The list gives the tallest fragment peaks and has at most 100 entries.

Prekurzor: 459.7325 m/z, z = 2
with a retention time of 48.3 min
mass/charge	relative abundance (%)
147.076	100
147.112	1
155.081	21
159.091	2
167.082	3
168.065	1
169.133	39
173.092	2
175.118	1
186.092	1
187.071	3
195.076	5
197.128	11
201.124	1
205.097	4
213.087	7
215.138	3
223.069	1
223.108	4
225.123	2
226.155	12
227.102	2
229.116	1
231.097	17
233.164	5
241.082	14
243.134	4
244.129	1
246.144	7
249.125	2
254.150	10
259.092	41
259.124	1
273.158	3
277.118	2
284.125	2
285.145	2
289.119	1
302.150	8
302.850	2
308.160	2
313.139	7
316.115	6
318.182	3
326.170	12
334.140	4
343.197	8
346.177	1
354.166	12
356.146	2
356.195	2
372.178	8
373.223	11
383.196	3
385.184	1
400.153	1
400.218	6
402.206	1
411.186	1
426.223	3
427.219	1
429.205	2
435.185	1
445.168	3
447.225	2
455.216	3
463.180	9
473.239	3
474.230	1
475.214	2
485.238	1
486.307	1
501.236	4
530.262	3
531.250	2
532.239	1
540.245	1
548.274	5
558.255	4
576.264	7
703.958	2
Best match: EEIFGPVQ - 99%
Modified residues: none | Molecular formula: C42H63N9O14 | Calculated monoisotopic mass: 917.4494 Da | Mass error: +1.1 ppm | Intensity explained: 71% | Residues the ladder does not order: none
Ions assigned:
- y1, 147.076
- y2, 246.144
- y3, 343.197
- y4, 400.218
- b2, 259.092
- b3, 372.178
- b5, 576.264
- y2-NH3, 229.116
- y3-NH3, 326.170
- y4-NH3, 383.196
- y5-NH3, 530.262
- b2-H2O, 241.082
- b3-H2O, 354.166
- b4-H2O, 501.236
- b5-H2O, 558.255
- a2, 231.097
- a5, 548.274
- int GP, 155.081
- int PV-CO, 169.133
- int PV, 197.128
- int FG, 205.097
- int EI-CO, 215.138
- int EI-H2O, 225.123
- int EI, 243.134
- int GPV, 254.150
- int FGP, 302.150
- int IFG, 318.182
- int EIFG, 447.225

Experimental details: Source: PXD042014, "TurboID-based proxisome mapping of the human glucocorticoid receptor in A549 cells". The sample originates from Homo sapiens. Recorded for this sample: strain: A549; material: cells; extract: streptavidin pull-down of biotinylated proteins. Digest: trypsin. Instrument = Q Exactive HF; fragmentation = HCD.